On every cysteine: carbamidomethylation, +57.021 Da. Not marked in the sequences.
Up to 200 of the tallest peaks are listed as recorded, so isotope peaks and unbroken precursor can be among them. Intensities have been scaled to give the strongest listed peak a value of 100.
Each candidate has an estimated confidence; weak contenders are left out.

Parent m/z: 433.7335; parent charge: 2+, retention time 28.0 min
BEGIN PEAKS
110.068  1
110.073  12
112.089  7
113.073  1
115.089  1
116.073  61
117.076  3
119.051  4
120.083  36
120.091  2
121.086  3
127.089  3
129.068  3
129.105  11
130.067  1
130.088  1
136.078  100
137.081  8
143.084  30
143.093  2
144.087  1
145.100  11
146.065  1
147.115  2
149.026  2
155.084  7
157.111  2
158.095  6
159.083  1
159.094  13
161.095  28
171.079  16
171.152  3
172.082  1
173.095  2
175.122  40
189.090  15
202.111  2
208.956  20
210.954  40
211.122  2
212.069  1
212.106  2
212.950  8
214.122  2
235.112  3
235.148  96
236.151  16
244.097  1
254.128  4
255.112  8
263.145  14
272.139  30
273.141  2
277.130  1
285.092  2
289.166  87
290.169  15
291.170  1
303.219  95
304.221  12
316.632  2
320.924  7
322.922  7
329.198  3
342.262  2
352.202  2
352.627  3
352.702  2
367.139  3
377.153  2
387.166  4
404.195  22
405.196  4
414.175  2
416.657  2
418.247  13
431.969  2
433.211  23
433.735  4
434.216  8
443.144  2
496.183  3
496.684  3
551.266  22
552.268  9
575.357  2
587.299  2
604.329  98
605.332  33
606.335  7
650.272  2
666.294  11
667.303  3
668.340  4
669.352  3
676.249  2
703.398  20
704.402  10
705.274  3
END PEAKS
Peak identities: 175.122 y1 +R, 303.219 y2 +K, 418.247 y3 +N(+0.98), 604.329 y4 +W, 703.398 y5 +V, 352.202 y5++, 263.145 b2 +YV, 157.111 y1-H2O, 158.095 y1-NH3, 587.299 y4-NH3, 235.148 a2, 433.735 parent++, 112.089 imm(R-NH3), 136.078 imm(Y), 159.094 imm(W), 137.081 imm(Y) 13C, 236.151 a2 13C, 304.221 y2 13C, 605.332 y4 13C, 606.335 y4 13C2, 704.402 y5 13C
Call: YVWN(+0.98)KR
Confidence in the match: 0.99
Mods: deamidation on N4
Calculated monoisotopic mass: 865.4446 Da
Matched intensity: 48%
Backbone bonds with an ion: 5 of 5
Protein match: Small ribosomal subunit protein mS29 (DAP3, P51398)
Residues whose order the peaks leave open: none

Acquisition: Sample origin: Homo sapiens. The enzyme used for digestion was trypsin. Fragmentation was carried out by HCD.